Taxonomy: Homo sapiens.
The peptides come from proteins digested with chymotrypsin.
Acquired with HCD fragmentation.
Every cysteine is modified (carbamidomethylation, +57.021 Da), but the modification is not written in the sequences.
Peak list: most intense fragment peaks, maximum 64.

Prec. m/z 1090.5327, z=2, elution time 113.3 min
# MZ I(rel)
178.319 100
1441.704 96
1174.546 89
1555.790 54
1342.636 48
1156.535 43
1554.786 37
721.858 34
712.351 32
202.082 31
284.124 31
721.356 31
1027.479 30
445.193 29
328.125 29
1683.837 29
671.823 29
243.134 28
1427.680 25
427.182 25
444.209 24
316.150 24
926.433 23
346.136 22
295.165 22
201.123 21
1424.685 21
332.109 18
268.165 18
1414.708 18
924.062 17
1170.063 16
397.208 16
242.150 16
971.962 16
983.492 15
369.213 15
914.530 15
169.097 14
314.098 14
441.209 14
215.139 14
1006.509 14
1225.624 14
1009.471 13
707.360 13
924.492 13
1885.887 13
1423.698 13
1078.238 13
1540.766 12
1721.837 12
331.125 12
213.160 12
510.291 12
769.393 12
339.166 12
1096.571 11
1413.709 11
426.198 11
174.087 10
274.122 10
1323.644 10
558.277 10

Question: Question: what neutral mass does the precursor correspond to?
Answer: 2179.051 Da, found by subtracting 1.00728 from the m/z and multiplying the difference by 2.

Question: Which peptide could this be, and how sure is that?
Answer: NSGSLSSGVHTFPAVLQ[+0.9840]SDLY
P(correct): 98%

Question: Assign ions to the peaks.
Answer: 169.097 internal PA, 174.087 a2, 201.123 internal SL, 202.082 b2, 213.160 internal VL, 215.139 internal LQ[+0.9840]-CO, 243.134 internal LQ[+0.9840], 268.165 internal PAV, 295.165 y2, 314.098 internal Q[+0.9840]SD-H2O, 316.150 internal SDL, 328.125 b4-H2O, 332.109 internal Q[+0.9840]SD, 346.136 b4, 441.209 b5-H2O, 445.193 internal LQ[+0.9840]SD, 510.291 internal PAVLQ[+0.9840], 671.823 b14^2, 712.351 b15-H2O^2, 721.356 b15^2, 721.858 b15^2 isotope, 769.393 b16-NH3^2, 926.433 b10, 1006.509 y9, 1009.471 b11-H2O, 1027.479 b11, 1156.535 b12-H2O, 1174.546 b12, 1342.636 b14, 1413.709 a15, 1414.708 a15 isotope, 1423.698 b15-H2O, 1424.685 b15-NH3, 1441.704 b15, 1554.786 b16, 1555.790 b16 isotope, 1683.837 b17, 1721.837 y16, 1885.887 b19

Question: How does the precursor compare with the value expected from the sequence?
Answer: The m/z calculates to 1090.5289, so the error is +3.4 ppm.